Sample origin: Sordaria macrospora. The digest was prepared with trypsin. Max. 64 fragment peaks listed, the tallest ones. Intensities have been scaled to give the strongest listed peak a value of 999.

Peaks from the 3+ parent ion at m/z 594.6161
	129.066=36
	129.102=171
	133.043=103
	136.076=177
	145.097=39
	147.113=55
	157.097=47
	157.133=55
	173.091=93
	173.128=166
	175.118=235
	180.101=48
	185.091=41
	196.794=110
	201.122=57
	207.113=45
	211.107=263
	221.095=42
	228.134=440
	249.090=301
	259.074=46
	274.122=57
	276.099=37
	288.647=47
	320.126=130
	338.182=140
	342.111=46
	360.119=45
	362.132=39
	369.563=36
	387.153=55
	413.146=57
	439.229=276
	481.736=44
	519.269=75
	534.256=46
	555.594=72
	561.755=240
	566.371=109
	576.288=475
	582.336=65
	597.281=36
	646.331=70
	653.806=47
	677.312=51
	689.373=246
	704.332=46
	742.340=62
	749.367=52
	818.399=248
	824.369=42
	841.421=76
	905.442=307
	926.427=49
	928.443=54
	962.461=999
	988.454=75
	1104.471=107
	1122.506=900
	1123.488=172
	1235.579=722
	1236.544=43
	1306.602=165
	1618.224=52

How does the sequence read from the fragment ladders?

The precursor m/z of 594.6161 at charge 3+ translates to a neutral mass of 1780.826 Da.

Reading the y ions from the C-terminus, with water plus a proton (19.018) as the start:
y1 175.118: +156.100 = R
y2 338.182: +163.064 = Y
y3 439.229: +101.047 = T
y4 576.288: +137.059 = H
y5 689.373: +113.085 = L/I
y7 905.442: +216.069 = a gap that could be D + T, or E + S
y8 962.461: +57.019 = G
y9 1122.506: +160.045 = C(+57.02)
y10 1235.579: +113.073 = L/I
y11 1306.602: +71.023 = A
Going from the last y ion to the whole peptide (MH+): 475.23 = a gap, not read here

These steps get as far as <475.23>ALC(+57.02)G<216.069>LHTYR, leaving the gaps open. L = Leu or Ile.

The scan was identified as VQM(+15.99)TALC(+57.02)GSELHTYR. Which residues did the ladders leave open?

475.23 = VQM(+15.99)T (calculated 475.210)
216.069 = SE (calculated 216.075)
Calculated mass 1780.824 Da; observed 1780.826 Da.

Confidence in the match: 0.99
Ions assigned:
m/z 133.043: immonium C(cam)
m/z 136.076: immonium Y
m/z 145.097: internal TA-CO
m/z 173.091: internal TA
m/z 175.118: y1
m/z 211.107: b2-NH3
m/z 221.095: internal M(+15.99)T-CO
m/z 228.134: b2
m/z 249.090: internal M(+15.99)T
m/z 274.122: internal LC(+57.02)
m/z 276.099: internal QM(+15.99)
m/z 288.647: y4++
m/z 320.126: internal M(+15.99)TA
m/z 338.182: y2
m/z 439.229: y3
m/z 481.736: y8++
m/z 561.755: y9++
m/z 576.288: y4
m/z 653.806: y11++
m/z 689.373: y5
m/z 704.332: y12++
m/z 905.442: y7
m/z 962.461: y8
m/z 1104.471: y9-H2O
m/z 1122.506: y9
m/z 1235.579: y10
m/z 1306.602: y11